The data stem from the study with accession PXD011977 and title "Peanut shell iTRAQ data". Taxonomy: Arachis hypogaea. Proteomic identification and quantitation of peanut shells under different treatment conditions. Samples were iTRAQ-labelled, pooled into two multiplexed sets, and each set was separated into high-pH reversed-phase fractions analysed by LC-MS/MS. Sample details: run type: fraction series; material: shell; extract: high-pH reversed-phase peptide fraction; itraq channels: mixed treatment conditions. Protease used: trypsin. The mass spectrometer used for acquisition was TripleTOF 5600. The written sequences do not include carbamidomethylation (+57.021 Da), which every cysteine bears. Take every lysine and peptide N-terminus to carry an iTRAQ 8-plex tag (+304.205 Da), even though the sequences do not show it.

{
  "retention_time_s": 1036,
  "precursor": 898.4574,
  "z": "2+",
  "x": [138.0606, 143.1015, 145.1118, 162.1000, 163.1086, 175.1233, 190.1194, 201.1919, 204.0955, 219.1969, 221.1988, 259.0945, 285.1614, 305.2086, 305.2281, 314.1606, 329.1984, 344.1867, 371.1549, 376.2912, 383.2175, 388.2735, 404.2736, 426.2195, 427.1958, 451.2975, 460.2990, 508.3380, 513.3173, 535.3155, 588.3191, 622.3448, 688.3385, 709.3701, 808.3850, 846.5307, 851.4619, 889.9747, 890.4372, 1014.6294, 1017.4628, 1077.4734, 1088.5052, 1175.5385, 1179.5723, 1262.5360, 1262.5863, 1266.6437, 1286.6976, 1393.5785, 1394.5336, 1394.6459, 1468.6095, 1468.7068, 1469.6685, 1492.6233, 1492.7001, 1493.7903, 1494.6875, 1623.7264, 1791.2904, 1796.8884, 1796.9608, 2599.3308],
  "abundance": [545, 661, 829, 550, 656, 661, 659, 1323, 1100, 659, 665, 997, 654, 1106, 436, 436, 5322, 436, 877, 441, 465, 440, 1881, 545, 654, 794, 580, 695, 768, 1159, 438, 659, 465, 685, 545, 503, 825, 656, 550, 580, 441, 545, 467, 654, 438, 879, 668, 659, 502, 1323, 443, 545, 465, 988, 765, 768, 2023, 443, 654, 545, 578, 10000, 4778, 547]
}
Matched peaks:
305.21,cleaved tag
329.20,y3
376.29,a1
404.27,b1
535.32,b2
622.34,b3
709.37,b4
851.46,b6
1266.64,b9
Ranking: {"VMSSAATWQSNGPR": "90%"}
Mods: only the fixed ones
Precursor error: +0.7 ppm
Residues whose order the peaks leave open: T7-Q9, S10-N11, G12-R14